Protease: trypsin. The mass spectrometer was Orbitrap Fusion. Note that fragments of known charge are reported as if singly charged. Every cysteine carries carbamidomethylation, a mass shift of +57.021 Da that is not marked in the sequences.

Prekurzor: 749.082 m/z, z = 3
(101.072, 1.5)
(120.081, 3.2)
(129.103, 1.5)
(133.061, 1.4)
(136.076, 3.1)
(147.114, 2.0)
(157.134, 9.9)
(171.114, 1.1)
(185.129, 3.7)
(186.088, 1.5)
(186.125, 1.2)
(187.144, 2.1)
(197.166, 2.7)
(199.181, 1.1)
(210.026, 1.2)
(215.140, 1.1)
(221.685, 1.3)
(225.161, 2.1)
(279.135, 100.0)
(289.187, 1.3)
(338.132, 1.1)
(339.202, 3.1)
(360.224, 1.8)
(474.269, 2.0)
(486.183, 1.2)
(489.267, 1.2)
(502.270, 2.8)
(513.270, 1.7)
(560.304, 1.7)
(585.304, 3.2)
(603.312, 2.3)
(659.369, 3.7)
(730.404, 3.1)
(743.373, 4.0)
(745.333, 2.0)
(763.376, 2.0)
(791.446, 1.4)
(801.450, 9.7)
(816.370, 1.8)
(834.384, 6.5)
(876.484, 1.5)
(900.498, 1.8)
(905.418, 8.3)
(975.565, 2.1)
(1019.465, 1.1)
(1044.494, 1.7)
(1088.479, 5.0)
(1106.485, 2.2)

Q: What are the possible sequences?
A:
- AIGGDIHVLVAGQNVAAVAEAAAK 0.99

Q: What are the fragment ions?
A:
147.114 y1
289.187 y3
360.224 y4
489.267 y5
560.304 y6
659.369 y7
730.404 y8
801.450 y9
900.498 y10
791.446 y17++
185.129 b2
876.484 b9
975.565 b10
129.103 y1-H2O
157.134 a2
101.072 imm(Q)